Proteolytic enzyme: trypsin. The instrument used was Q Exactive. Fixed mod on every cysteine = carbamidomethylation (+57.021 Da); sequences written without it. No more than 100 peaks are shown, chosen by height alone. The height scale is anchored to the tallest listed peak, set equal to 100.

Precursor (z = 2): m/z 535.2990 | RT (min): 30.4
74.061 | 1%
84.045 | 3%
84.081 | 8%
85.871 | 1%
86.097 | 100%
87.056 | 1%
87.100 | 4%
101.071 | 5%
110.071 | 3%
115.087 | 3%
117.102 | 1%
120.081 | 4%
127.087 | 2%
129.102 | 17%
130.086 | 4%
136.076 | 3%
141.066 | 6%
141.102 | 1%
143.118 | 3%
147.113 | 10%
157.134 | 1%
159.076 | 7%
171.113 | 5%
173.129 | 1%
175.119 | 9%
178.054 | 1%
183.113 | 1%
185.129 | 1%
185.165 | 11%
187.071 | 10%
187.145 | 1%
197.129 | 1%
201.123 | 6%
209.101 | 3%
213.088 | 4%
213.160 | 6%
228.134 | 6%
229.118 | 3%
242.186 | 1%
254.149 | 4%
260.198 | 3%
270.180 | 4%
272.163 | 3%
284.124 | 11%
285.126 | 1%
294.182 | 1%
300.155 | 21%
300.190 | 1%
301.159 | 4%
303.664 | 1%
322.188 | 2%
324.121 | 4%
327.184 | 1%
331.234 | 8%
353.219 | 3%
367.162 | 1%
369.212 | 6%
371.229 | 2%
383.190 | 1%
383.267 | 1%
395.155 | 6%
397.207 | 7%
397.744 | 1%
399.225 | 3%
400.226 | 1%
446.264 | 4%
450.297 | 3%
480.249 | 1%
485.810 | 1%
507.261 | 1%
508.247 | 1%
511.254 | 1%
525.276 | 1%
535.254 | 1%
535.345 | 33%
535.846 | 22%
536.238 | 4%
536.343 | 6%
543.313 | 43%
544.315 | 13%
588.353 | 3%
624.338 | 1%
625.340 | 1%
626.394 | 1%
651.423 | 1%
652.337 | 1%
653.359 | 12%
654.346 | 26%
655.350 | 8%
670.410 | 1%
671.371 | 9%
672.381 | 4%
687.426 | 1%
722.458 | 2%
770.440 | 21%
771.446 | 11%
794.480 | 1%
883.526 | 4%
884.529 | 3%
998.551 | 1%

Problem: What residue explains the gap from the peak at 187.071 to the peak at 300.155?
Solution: gap=113.084; residue=leucine or isoleucine (L/I); residue mass=113.084

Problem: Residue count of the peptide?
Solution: The peptide is 10 residues long.

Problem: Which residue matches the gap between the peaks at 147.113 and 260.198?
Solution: Gap 113.085: leucine or isoleucine (L/I), residue mass 113.084.

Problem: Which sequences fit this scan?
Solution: ADIVQPDAIK
Match confidence: very high, 99%
Next best: none in contention

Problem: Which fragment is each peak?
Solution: 86.097 imm. L/I, 543.313 y5, 654.346 y6-NH3, 770.440 y7, 300.155 b3, 129.102 y1-H2O, 544.315 y5 isotope, 653.359 y6-H2O, 284.124 int(PDA), 185.165 int(IV-CO), 771.446 y7 isotope, 147.113 y1, 187.071 b2, 671.371 y6, 655.350 y6-NH3 isotope, 331.234 y3, 84.081 imm. K-NH3, 397.207 int(PDAI), 159.076 a2, 228.134 int(VQ), 201.123 int(DI-CO), 213.160 int(IV), 101.071 imm. Q, 87.100 imm. L/I isotope, 130.086 y1-NH3, 883.526 y8, 446.264 y4, 213.088 int(PD), 301.159 b3 isotope, 84.045 imm. Q-NH3, 884.529 y8 isotope, 272.163 y5^2+, 260.198 y2, 399.225 b4, 229.118 int(DI), 371.229 a4, 157.134 int(AI-CO), 624.338 b6, 285.126 int(PDA) isotope, 998.551 y9, 185.129 int(AI), 242.186 y2-H2O, 327.184 y6-H2O^2+, 625.340 b6 isotope, 400.226 b4 isotope

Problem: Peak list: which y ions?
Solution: y1, y2, y3, y4, y5, y6, y7, y8 and y9.

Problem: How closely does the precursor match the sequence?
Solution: +1.8 ppm, based on a calculated m/z of 535.2980.